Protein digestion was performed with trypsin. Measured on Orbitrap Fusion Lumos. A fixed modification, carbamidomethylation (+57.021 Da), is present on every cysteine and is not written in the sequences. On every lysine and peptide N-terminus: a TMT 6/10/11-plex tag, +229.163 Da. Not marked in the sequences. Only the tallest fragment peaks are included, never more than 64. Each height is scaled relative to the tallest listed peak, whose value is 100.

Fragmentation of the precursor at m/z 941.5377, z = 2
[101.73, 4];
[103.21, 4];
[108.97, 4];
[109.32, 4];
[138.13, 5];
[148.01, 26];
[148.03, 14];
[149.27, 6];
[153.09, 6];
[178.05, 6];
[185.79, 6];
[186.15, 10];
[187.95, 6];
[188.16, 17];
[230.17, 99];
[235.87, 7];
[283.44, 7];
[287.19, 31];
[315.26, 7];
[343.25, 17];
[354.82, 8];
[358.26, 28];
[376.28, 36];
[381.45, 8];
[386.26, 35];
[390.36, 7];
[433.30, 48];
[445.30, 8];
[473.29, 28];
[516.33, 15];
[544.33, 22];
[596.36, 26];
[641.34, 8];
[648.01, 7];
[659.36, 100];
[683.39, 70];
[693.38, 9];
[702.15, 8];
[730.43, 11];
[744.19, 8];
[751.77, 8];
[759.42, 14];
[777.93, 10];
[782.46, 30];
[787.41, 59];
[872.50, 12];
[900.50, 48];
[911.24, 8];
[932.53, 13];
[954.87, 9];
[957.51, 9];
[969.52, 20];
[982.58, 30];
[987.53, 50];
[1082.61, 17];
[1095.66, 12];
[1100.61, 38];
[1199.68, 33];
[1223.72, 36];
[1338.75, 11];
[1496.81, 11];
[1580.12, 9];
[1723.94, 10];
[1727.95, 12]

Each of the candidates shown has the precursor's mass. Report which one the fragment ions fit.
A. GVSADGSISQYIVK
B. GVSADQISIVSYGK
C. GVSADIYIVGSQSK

GVSADQISIVSYGK, labeled B.

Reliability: near certain
Annotation:
- y1, 376.28
- y2, 433.30
- y3, 596.36
- y4, 683.39
- y5, 782.46
- y7, 982.58
- y8, 1095.66
- y9, 1223.72
- y10, 1338.75
- y12, 1496.81
- b1, 287.19
- b2, 386.26
- b3, 473.29
- b4, 544.33
- b5, 659.36
- b6, 787.41
- b7, 900.50
- b8, 987.53
- b9, 1100.61
- b10, 1199.68
- b5-H2O, 641.34
- b8-H2O, 969.52
- b9-H2O, 1082.61
- a2, 358.26
- a3, 445.30
- a4, 516.33
- a6, 759.42
- a7, 872.50
- p-H2O++, 932.53
- cleaved tag, 230.17